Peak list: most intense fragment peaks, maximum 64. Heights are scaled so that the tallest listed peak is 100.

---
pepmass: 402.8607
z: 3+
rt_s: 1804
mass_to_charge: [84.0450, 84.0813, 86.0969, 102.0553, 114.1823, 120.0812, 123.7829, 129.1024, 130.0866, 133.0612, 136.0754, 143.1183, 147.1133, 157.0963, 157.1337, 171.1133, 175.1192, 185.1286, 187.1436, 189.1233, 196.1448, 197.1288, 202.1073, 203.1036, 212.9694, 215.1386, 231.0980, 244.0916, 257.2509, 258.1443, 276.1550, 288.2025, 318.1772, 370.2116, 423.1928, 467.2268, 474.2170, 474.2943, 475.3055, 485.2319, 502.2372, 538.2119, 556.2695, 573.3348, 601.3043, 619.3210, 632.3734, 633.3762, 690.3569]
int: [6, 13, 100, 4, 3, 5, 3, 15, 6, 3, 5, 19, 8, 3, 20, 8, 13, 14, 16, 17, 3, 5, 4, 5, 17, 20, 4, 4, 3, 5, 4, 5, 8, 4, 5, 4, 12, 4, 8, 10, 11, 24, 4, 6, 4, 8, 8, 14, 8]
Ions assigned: y1 147.1133; y2 276.1550; y3 423.1928; y4 538.2119; b3 370.2116; b4 485.2319; b5 556.2695; y1-H2O 129.1024; y1-NH3 130.0866; y2-H2O 258.1443; y8-H2O^2 474.2170; b4-H2O 467.2268; imm. E-H2O 84.0450; imm. K-NH3 84.0813; imm. L/I 86.0969; imm. E 102.0553
Suggested sequence: QIQDAIDM[+15.9949]EK
Match confidence: 0.99
Runners-up: none
Precursor error: +0.4 ppm
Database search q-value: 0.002
Measured neutral mass: 1205.560 Da

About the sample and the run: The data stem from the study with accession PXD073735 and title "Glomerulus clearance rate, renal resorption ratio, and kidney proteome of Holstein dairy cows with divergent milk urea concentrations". Derived from Bos taurus. Conditions of this sample: strain: German Holstein; material: kidney cortex and medulla; medium: total mixed ration, 15% crude protein. Proteins were proteolysed with trypsin. Data acquired on Q Exactive HF.